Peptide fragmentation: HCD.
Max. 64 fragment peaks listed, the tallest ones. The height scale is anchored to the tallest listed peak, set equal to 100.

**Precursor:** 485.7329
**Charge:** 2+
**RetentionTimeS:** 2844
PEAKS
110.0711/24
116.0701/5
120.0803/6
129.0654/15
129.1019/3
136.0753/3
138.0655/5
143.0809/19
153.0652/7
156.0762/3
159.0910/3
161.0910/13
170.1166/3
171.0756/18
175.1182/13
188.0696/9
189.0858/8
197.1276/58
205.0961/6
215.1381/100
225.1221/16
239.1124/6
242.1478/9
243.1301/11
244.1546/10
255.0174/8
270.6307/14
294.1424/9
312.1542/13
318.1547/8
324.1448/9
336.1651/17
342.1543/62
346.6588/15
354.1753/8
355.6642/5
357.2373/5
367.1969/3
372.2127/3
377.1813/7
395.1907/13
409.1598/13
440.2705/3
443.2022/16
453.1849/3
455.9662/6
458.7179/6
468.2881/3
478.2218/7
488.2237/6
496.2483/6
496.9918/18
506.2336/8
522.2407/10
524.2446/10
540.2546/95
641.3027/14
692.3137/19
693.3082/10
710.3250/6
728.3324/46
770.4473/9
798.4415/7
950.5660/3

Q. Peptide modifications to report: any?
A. Nope.

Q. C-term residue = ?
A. W, that is, tryptophan.

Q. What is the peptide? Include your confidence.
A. EISTPTHW (0.99)

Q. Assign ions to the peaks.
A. immonium H = 110.0711, immonium W = 159.0910, internal ST-CO = 161.0910, internal ST-H2O = 171.0756, internal ST = 189.0858, y1 = 205.0961, a2 = 215.1381, b2-H2O = 225.1221, internal TH = 239.1124, b2 = 243.1301, y4(2+) = 270.6307, b3-H2O = 312.1542, internal PTH-H2O = 318.1547, y2-H2O = 324.1448, internal PTH = 336.1651, y2 = 342.1543, y6-H2O(2+) = 355.6642, y3 = 443.2022, y4-H2O = 522.2407, y4 = 540.2546, y5 = 641.3027, y6-H2O = 710.3250, y6 = 728.3324

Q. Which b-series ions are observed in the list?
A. b2.

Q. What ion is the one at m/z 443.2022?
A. That peak, m/z 443.2022, is y3: the last 3 residues (THW), charge 1+.

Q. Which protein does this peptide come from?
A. Cell division cycle and apoptosis regulator protein 1 (CCAR1, Q8IX12), residues 624 to 631.